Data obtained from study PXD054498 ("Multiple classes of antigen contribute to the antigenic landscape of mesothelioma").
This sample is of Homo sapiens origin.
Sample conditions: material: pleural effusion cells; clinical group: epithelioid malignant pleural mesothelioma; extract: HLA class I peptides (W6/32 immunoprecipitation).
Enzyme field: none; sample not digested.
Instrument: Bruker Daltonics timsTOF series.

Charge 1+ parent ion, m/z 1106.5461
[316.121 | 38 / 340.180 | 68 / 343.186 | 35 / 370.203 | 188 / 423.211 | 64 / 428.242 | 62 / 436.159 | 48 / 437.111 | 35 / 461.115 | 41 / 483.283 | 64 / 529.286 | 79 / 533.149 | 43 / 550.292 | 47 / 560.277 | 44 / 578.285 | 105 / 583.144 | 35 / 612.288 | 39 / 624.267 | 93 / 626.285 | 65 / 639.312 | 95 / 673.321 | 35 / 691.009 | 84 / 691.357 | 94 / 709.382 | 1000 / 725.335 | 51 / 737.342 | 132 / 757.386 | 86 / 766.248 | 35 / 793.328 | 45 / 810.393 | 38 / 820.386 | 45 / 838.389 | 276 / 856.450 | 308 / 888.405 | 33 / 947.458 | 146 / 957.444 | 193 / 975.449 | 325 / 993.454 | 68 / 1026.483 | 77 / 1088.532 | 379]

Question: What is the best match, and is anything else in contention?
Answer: SYFPEITHI
Chance of being right: 99%
Runners-up: nothing close

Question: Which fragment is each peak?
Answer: 370.203 y3+ | 483.283 y4+ | 709.382 y6+ | 856.450 y7+ | 624.267 b5+ | 737.342 b6+ | 838.389 b7+ | 975.449 b8+ | 820.386 b7-H2O+ | 957.444 b8-H2O+ | 810.393 a7+ | 947.458 a8+ | 1088.532 parent-H2O+ | 340.180 int(PEI) | 578.285 int(PEITH)

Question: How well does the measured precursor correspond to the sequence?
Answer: A theoretical m/z of 1106.5517 puts the error at -5.0 ppm.

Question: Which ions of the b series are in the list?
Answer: b5, b6, b7 and b8.